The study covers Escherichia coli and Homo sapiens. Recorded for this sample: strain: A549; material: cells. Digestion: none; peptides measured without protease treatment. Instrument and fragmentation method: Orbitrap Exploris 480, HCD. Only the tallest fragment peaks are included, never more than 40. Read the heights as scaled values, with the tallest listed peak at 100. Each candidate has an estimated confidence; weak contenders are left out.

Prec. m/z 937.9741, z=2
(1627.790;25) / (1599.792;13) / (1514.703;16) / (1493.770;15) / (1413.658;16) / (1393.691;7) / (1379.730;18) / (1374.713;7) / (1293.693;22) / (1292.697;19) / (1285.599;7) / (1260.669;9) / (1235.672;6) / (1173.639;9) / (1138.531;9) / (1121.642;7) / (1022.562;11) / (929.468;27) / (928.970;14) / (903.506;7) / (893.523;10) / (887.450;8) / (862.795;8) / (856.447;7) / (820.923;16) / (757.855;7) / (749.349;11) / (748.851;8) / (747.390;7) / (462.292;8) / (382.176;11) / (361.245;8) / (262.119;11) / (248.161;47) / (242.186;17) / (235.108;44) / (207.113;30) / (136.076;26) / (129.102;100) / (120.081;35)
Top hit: YAFNSGNVERFQTLKT
Probability correct: 0.99
Other possibilities: -
PTMs: none; Chemical formula: C84H127N23O26; Explained intensity: 77%; Cleavages seen: 14 of 15; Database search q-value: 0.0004; Protein match: 26S proteasome non-ATPase regulatory subunit 13 (PSMD13, Q9UNM6); Location: 238-253; Measured neutral mass: 1873.934 Da
Peak identities:
  248.161 y2
  235.108 b2
  120.081 immonium F
  207.113 a2
  929.468 precursor-NH3 2+
  136.076 immonium Y
  1627.790 b14
  1293.693 y11 M+1
  1292.697 y11
  1379.730 y12
  242.186 int. LK
  820.923 y14 2+
  1413.658 b12
  1514.703 b13
  1493.770 y13
  928.970 precursor-H2O 2+
  1599.792 a14
  262.119 int. FN
  1022.562 y8
  749.349 b13-NH3 2+
  382.176 b3
  893.523 y7
  1138.531 b10
  462.292 y4
  748.851 b13-H2O 2+
  361.245 y3
  757.855 b13 2+
  1285.599 b11
  1121.642 y9
  747.390 y13 2+
  856.447 y15 2+
  1235.672 y10